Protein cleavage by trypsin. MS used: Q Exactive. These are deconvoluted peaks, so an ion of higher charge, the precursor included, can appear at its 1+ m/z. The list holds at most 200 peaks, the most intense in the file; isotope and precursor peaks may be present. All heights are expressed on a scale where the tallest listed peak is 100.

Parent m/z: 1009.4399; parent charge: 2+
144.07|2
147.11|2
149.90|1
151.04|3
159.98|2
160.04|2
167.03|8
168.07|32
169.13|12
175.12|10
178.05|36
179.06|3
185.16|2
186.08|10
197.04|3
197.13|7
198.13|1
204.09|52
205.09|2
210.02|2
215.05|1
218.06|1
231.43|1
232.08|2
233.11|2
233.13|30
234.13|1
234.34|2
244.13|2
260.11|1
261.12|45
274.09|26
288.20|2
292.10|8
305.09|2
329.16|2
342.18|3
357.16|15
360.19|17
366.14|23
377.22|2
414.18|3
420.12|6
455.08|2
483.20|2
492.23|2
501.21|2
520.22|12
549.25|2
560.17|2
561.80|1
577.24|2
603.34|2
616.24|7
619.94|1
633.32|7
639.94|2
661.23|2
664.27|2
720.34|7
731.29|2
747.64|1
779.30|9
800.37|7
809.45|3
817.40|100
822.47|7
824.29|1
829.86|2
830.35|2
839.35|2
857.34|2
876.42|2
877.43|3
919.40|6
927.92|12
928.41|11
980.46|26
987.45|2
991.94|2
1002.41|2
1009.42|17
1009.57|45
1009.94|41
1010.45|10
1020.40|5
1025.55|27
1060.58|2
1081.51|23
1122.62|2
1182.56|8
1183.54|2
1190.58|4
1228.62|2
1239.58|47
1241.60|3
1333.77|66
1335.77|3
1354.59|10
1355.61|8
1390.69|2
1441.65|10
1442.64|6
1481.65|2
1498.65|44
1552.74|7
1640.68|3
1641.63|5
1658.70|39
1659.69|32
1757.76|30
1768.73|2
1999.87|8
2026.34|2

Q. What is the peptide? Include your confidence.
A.
* YPVC(cam)GSDGTTYPSGC(cam)QLR (prob. 0.99)

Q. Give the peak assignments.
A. int(PV-CO) = 169.13; y1+ = 175.12; int(PV) = 197.13; int(PV) M+1 = 198.13; int(C(cam)G) = 218.06; a2+ = 233.13; a2+ M+1 = 234.13; int(VC(cam)) = 260.11; b2+ = 261.12; y2+ = 288.20; int(C(cam)GS) = 305.09; b3-H2O+ = 342.18; int(PVC(cam)) = 357.16; b3+ = 360.19; int(PVC(cam)G) = 414.18; int(C(cam)GSD) = 420.12; a4+ = 492.23; int(PVC(cam)GS) = 501.21; b4+ = 520.22; a5+ = 549.25; b5+ = 577.24; int(PVC(cam)GSD) = 616.24; y5+ = 633.32; b6+ = 664.27; y6+ = 720.34; b7+ = 779.30; y7-NH3+ = 800.37; y7+ = 817.40; y15++ = 829.86; y17-NH3++ = 919.40; y17++ = 927.92; y17++ M+1 = 928.41; y8+ = 980.46; b10-H2O+ = 1020.40; y9+ = 1081.51; y10+ = 1182.56; y11+ = 1239.58; y12+ = 1354.59; y13+ = 1441.65; y14-NH3+ = 1481.65; y14+ = 1498.65; y15-H2O+ = 1640.68; y15-NH3+ = 1641.63; y15+ = 1658.70; y15+ M+1 = 1659.69; y16+ = 1757.76

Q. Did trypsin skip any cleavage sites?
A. Count: 0.

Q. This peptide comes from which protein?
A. Insulin-like growth factor-binding protein 7 (IGFBP7, Q16270), residues 117 to 134.